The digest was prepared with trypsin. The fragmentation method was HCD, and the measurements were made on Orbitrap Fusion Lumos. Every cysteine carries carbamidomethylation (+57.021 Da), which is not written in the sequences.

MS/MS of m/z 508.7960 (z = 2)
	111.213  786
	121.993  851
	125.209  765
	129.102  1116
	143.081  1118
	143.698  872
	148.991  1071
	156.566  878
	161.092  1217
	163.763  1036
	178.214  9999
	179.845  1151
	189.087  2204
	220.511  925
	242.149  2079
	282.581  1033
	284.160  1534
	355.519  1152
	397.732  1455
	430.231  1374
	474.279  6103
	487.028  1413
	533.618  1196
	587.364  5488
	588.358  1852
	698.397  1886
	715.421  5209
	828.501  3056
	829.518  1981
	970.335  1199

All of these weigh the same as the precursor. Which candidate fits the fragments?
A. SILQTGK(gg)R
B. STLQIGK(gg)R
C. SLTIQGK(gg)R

B, sequence STLQIGK(gg)R. b and y ions matched: 1 for A, 6 for B and 2 for C.

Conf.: 0.99
Labelled peaks:
161.092 → a2
189.087 → b2
242.149 → internal-LQ
284.160 → b3-H2O
430.231 → b4
474.279 → y3
587.364 → y4
698.397 → y5-NH3
715.421 → y5
828.501 → y6